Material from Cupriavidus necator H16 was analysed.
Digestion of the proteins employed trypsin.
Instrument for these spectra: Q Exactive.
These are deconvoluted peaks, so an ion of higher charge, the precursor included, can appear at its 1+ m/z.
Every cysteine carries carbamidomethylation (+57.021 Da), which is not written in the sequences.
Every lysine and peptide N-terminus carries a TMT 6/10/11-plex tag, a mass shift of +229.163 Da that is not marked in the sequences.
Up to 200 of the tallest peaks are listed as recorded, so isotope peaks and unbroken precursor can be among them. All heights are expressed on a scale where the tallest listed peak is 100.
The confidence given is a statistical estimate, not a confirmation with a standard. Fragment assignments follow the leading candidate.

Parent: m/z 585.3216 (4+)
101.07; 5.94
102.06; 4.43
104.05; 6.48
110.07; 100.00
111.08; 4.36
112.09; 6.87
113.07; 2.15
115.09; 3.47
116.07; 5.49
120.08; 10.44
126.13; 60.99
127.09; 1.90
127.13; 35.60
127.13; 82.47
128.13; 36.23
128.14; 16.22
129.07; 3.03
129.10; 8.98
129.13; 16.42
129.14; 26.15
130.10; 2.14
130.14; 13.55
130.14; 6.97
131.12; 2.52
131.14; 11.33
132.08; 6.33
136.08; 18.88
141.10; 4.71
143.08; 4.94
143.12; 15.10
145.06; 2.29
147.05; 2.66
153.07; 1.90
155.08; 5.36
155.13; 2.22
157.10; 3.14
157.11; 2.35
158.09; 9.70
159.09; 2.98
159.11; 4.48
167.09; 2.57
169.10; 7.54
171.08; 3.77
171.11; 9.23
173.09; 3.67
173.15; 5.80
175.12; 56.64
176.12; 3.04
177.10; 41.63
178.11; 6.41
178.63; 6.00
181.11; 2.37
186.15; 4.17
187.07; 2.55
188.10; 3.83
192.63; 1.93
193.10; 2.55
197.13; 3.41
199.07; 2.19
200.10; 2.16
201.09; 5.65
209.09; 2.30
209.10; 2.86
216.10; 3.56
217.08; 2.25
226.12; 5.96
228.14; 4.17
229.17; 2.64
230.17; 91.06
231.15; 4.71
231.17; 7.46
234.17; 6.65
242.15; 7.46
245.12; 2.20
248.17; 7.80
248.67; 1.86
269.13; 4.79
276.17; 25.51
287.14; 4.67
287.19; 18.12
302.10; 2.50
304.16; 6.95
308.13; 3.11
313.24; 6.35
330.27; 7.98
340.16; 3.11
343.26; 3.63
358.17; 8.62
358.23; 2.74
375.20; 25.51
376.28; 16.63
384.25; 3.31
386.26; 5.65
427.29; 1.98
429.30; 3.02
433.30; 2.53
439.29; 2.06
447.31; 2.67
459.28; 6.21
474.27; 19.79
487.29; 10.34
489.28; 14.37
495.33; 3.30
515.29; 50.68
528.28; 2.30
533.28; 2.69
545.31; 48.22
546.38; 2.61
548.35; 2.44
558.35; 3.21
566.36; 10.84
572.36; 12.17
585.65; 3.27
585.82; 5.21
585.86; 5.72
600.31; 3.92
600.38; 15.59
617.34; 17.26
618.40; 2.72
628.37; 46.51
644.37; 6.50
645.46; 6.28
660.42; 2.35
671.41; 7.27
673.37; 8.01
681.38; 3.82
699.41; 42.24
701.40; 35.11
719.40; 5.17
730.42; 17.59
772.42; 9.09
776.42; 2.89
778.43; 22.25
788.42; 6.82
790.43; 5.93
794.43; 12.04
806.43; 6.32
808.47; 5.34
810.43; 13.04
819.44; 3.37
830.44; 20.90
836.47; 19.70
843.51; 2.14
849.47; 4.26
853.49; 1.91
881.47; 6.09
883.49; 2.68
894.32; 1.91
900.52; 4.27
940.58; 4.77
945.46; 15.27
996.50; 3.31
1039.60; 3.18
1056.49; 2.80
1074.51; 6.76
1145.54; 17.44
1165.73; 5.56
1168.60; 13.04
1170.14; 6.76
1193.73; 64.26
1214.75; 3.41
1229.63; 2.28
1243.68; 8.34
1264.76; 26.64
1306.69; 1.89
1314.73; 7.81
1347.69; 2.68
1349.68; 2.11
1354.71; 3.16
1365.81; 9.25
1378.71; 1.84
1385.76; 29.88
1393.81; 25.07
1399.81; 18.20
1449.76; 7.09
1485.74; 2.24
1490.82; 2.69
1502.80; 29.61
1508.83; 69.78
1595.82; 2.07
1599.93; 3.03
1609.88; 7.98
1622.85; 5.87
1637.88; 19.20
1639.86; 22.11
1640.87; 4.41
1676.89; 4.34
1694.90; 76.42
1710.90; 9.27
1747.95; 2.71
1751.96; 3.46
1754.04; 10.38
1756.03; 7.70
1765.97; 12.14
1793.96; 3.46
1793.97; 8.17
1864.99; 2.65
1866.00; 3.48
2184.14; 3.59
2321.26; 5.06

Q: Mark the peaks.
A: y(1) +R = 175.12 | y(2) +E = 304.16 | y(3) +A = 375.20 | y(3)^2 = 188.10 | y(4) +V = 474.27 | y(5) +A = 545.31 | y(6) +V = 644.37 | y(7) +G = 701.40 | y(8) +E = 830.44 | y(9) +D = 945.46 | y(10) +E = 1074.51 | y(11) +A = 1145.54 | y(12) +K = 1502.80 | y(13) +H = 1639.86 | y(14) +A = 1710.90 | b(1) +G = 287.19 | b(2) +P = 384.25 | b(3) +M = 515.29 | b(4) +L = 628.37 | b(5) +A = 699.41 | b(6) +H = 836.47 | b(7) +K = 1193.73 | b(8) +A = 1264.76 | b(9) +E = 1393.81 | b(10) +D = 1508.83 | b(11) +E = 1637.88 | b(11)^2 = 819.44 | b(12) +G = 1694.90 | b(13) +V = 1793.97 | b(14) +A = 1864.99 | y(1)-H2O = 157.11 | y(1)-NH3 = 158.09 | y(2)-NH3 = 287.14 | y(3)-NH3 = 358.17 | y(5)-NH3 = 528.28 | y(10)-H2O = 1056.49 | y(13)-NH3 = 1622.85 | b(10)-H2O = 1490.82 | b(11)-H2O^2 = 810.43 | b(12)-H2O = 1676.89 | a(3) = 487.29 | a(4) = 600.38 | a(5) = 671.41 | a(6) = 808.47 | a(7) = 1165.73 | a(9) = 1365.81 | a(11) = 1609.88 | a(13) = 1765.97 | int. GV-CO = 129.10 | int. VA-CO = 143.12 | int. GV = 157.10 | int. VA = 171.11 | int. AE-CO = 173.09 | int. AH-CO = 181.11 | int. EG = 187.07 | int. AE = 201.09 | int. AH = 209.10 | int. GVA = 228.14 | int. AVA = 242.15 | int. DEG = 302.10 | int. KA = 429.30 | int. HK = 495.33 | int. KAE = 558.35 | int. AHK = 566.36 | int. KAED = 673.37 | immonium E = 102.06 | immonium M = 104.05 | immonium H = 110.07 | immonium R-NH3 = 112.09 | intact tag = 230.17 | tag reporter = 126.13 | tag reporter = 127.13 | tag reporter = 127.13 | tag reporter = 128.13 | tag reporter = 128.14 | tag reporter = 129.13 | tag reporter = 129.14 | tag reporter = 130.14 | tag reporter = 130.14 | tag reporter = 131.14 | immonium H+i = 111.08 | y(1)+i = 176.12 | intact tag+i = 231.17 | y(13)+i = 1640.87 | b(14)+i = 1866.00

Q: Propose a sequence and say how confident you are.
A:
* GPMLAHKAEDEGVAVAER (very high)

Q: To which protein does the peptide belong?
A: Dihydrolipoyl dehydrogenase (odhL, P52992), residues 325 to 342.

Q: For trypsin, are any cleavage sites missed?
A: Yes: after K7 (1 in all).